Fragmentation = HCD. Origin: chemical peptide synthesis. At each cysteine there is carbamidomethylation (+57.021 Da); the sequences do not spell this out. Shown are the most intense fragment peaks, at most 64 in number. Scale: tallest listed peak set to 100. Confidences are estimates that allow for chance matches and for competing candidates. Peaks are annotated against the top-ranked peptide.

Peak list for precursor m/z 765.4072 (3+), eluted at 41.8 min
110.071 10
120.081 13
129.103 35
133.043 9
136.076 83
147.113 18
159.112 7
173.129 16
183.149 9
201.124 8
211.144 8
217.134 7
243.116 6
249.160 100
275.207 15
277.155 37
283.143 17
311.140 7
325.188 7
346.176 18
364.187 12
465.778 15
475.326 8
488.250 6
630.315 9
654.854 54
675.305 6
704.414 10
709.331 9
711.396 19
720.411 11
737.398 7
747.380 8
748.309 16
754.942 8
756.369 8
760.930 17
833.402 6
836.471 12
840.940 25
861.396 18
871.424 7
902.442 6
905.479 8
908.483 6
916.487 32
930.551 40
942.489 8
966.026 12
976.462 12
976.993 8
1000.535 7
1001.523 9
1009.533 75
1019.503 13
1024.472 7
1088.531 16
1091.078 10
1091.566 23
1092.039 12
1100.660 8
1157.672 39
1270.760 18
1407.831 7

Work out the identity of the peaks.
- y_1 +K, 147.113
- y_2 +K, 275.207
- y_4 +SI, 475.326
- y_6 +NM, 720.411
- y_8 +PL, 930.551
- y_8++, 465.778
- y_10 +GL, 1100.660
- y_11 +G, 1157.672
- y_12 +I, 1270.760
- y_13 +H, 1407.831
- y_13++, 704.414
- y_14++ +T, 754.942
- y_15++ +Y, 836.471
- y_16++ +C, 916.487
- y_17++ +V, 966.026
- y_18++ +S, 1009.533
- y_19++ +Y, 1091.078
- b_2 +LY, 277.155
- b_3 +S, 364.187
- b_8, 1024.472
- y_1-H2O, 129.103
- y_18-H2O++, 1000.535
- b_3-H2O, 346.176
- a_2, 249.160
- internal SI-CO, 173.129
- internal LP-CO, 183.149
- internal SI, 201.124
- internal LP, 211.144
- internal PLN, 325.188
- H immonium, 110.071
- C(cam) immonium, 133.043
- Y immonium, 136.076

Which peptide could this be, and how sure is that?
LYSVCYTHIGGLPLNMSIKK
Confidence: 99%
Alternative assignments: none